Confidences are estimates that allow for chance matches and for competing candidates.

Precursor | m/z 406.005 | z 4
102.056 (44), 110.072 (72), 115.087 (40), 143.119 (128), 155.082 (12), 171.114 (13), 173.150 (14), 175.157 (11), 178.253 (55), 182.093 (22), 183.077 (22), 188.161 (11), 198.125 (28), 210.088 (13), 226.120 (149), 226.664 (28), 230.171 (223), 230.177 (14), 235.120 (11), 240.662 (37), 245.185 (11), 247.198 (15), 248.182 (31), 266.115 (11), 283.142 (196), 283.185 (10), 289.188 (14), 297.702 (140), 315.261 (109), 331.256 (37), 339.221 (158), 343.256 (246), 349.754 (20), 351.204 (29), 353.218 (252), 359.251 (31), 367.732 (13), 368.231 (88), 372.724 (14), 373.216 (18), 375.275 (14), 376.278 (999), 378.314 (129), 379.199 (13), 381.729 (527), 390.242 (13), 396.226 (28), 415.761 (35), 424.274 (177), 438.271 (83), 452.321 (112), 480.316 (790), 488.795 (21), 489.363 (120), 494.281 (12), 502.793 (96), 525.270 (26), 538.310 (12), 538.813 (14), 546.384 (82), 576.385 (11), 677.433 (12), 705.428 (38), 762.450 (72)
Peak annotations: 102.06 = imm. E, 110.07 = imm. H, 143.12 = int(GI-CO), 171.11 = int(GI), 198.13 = int(PQ-CO), 226.12 = int(PQ), 230.17 = intact tag, 235.12 = int(HP), 240.66 = b2^2+, 245.19 = y2^2+, 283.14 = int(PQG), 289.19 = b3^2+, 315.26 = a1, 343.26 = b1, 353.22 = b4^2+, 359.25 = y1-NH3, 372.72 = b5-H2O^2+, 373.22 = b5-NH3^2+, 376.28 = y1, 381.73 = b5^2+, 396.23 = int(PQGI), 438.27 = b6^2+, 452.32 = a2, 480.32 = b2, 489.36 = y2, 494.28 = b7-NH3^2+, 502.79 = b7^2+, 525.27 = int(PQGIE), 538.31 = b8^2+, 538.81 = b8^2+ M+1, 546.38 = y3, 677.43 = a4, 705.43 = b4, 762.45 = b5
Possible peptides: {"(+229.16)-IHPQGIEAGLK(+229.16)": 0.99}
PTMs: a TMT 6/10/11-plex tag on the N-terminus and a TMT 6/10/11-plex tag on K11
Chemical formula: C68[13C]8H127N17[15N]2O19
Monoisotopic mass: 1619.9765 Da
Matched intensity: 79%
Bonds covered: 10 of 10
Protein's organism: Desulfitobacterium hafniense
Measured neutral mass: 1619.991 Da

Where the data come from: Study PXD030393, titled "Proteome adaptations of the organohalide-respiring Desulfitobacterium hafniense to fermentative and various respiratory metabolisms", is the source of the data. The sample was prepared from Desulfitobacterium hafniense DCB-2. Experimental condition: strain: DCB-2; material: cells; extract: OFF-Gel peptide fraction; fraction: 09. The proteins were cleaved with trypsin. Note that the data were acquired on Orbitrap Fusion Lumos with HCD fragmentation.